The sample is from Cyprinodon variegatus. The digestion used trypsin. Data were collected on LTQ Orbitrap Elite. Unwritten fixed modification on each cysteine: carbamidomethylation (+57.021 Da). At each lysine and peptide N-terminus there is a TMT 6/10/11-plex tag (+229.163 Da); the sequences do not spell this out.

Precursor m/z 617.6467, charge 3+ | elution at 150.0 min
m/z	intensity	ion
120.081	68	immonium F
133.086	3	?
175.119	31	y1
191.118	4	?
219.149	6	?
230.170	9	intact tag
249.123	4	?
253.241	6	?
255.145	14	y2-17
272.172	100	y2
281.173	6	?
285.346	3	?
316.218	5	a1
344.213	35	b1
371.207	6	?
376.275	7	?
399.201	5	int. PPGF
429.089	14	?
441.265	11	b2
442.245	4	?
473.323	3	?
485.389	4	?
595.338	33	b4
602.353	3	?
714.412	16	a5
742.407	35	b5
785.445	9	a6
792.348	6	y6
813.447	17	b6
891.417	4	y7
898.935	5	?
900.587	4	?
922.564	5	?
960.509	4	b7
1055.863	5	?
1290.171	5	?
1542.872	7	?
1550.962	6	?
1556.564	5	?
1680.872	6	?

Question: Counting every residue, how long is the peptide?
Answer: It has 14 residues.

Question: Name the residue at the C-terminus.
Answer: Arginine, written R.

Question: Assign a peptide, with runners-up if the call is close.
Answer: NPPGFAFVEFEDPR
How sure: 99%